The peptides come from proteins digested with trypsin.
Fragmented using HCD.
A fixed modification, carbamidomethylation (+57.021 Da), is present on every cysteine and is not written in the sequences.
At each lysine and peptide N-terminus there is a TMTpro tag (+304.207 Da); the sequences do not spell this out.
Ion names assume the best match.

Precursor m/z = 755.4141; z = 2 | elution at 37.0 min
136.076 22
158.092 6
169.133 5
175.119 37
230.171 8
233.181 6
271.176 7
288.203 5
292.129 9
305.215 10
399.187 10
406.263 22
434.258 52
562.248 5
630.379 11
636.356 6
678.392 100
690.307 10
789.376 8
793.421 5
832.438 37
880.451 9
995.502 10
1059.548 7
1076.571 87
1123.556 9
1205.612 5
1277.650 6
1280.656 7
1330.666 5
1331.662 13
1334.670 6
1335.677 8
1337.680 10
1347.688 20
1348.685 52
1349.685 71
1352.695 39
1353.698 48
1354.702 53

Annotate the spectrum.
678.392: y5; 1076.571: y9; 434.258: b1; 832.438: b5; 175.119: y1; 406.263: a1; 136.076: Y immonium; 630.379: b3; 399.187: PVSD internal; 995.502: b6; 690.307: PVSDYQ internal; 305.215: intact tag; 1123.556: b7; 880.451: y7; 292.129: YQ internal; 1059.548: y9-17; 271.176: y2-17; 158.092: y1-17; 288.203: y2; 793.421: y6; 562.248: PVSDY internal

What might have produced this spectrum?
EPVSDYQVLR
Reliability: almost certain
Also possible: none